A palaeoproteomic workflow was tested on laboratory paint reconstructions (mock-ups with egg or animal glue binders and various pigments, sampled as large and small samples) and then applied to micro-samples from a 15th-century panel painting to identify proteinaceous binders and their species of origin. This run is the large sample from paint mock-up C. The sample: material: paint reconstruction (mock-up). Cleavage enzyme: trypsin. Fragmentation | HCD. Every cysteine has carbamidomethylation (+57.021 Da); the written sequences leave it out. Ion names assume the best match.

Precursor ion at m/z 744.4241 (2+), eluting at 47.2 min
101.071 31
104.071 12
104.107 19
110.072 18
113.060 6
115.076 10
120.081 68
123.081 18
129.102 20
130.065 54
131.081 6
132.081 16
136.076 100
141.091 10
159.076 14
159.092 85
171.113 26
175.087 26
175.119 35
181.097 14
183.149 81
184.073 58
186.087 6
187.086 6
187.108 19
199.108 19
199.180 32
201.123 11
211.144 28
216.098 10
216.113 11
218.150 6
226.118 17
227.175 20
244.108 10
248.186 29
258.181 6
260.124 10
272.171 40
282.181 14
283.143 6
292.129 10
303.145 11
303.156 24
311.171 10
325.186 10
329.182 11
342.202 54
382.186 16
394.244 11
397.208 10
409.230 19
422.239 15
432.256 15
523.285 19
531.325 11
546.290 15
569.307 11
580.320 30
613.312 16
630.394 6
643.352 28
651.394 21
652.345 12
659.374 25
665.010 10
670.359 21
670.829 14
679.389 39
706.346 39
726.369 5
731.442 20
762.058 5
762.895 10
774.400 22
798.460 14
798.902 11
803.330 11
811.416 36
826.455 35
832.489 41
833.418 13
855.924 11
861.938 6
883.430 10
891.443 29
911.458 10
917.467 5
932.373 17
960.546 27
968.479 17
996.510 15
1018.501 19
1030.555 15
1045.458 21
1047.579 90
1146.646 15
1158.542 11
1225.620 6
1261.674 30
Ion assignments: {"175.119": "y1", "432.256": "y4", "531.325": "y5", "630.394": "y6", "731.442": "y7", "832.489": "y8", "960.546": "y9", "1047.579": "y10", "1146.646": "y11", "1261.674": "y12", "227.175": "b2", "342.202": "b3", "1030.555": "y10-17", "199.180": "a2", "101.071": "immonium Q"}
Peptide matches:
* LLDVSQTTVVSGIR (0.99)
Chemical formula: C64H114N18O22
Error: -1.2 ppm
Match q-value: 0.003
Peptide ends: one end was not made by the enzyme
Stretches of unproven order: S11-I13